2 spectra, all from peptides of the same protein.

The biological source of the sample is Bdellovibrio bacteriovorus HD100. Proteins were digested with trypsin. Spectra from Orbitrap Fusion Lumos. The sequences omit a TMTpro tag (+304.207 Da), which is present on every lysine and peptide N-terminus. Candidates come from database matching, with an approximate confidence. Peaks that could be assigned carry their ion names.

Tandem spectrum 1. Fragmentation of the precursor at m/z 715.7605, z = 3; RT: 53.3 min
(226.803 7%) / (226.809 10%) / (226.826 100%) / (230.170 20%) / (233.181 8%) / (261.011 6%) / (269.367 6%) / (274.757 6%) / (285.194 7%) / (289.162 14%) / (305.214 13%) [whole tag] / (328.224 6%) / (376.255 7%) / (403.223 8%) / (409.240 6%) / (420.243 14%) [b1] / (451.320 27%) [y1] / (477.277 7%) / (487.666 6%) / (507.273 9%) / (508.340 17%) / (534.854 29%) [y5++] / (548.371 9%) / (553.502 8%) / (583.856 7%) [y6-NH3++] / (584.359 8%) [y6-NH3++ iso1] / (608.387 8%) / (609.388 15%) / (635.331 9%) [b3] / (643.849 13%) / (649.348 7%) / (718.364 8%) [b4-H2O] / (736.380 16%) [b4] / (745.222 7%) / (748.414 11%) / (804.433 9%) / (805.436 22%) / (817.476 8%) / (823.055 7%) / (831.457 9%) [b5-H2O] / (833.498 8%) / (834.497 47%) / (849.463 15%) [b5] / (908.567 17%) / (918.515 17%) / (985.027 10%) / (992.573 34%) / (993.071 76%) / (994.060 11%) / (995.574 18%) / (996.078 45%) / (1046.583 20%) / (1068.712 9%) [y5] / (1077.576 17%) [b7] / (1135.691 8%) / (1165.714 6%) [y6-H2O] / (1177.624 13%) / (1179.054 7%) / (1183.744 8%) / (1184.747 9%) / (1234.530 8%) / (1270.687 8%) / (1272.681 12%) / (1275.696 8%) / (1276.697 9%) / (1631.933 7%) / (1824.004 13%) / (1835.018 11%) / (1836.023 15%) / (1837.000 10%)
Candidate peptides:
1. DNTTIIDGAGKK [0.98]
Likely also present: SDIQGLQMHPQTGK, charge 3, m/z 716.73; its peaks: b2 507.27, y2 508.34, y3 609.39, b4 748.41, b5 805.44, y5 834.50, b6 918.52, b7 1046.58, b8 1177.62

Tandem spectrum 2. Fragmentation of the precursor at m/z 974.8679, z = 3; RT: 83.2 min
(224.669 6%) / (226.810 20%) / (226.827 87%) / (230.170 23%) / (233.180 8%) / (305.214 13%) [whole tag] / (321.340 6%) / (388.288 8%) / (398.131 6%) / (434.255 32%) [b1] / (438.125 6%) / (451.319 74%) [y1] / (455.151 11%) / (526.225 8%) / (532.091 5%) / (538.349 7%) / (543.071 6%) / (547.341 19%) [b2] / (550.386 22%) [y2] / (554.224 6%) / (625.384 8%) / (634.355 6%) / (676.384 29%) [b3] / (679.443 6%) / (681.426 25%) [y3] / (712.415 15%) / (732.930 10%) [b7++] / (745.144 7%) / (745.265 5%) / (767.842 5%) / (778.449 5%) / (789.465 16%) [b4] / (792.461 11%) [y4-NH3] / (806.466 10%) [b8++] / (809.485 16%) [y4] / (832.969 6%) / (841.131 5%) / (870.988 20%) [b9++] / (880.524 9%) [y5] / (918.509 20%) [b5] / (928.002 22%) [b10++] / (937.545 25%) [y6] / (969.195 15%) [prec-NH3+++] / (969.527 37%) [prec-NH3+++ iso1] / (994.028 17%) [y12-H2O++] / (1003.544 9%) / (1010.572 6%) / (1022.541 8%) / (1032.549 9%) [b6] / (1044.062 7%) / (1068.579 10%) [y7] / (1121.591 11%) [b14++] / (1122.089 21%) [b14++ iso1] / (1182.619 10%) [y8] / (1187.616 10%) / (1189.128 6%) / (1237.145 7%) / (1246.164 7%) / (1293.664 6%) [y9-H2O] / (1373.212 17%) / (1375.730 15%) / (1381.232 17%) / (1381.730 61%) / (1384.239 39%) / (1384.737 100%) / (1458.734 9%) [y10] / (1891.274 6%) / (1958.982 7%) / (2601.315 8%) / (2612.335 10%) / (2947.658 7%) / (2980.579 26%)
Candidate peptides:
1. EIELENKFENMGAQMVK [0.99]

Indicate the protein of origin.
Chaperonin GroEL (groEL, Q6MRI1).

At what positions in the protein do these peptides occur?
EIELENKFENMGAQMVK (58-74), DNTTIIDGAGKK (327-338).

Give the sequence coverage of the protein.
Coverage = 29/546 residues = 5%.